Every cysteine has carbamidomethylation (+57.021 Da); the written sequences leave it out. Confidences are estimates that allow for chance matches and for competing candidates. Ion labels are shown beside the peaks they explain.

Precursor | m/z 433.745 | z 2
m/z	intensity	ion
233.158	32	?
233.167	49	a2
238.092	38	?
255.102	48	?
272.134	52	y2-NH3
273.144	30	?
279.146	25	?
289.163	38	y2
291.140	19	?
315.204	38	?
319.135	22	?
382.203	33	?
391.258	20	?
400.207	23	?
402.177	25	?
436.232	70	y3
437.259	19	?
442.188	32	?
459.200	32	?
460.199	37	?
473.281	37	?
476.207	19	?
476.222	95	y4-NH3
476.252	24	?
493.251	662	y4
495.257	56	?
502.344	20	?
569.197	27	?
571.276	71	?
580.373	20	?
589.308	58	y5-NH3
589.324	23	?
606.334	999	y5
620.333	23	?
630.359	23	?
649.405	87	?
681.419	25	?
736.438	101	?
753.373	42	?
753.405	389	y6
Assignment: LFLGFNR, 99%
Mods: none
Chemical formula: C42H63N11O9
Monoisotopic mass: 865.4810 Da
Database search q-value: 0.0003
Neutral mass: 865.475 Da

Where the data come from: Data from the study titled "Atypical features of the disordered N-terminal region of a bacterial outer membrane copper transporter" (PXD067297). Sample organism: Caulobacter vibrioides NA1000. Enzymatic digestion was performed using trypsin. Instrument = timsTOF Pro.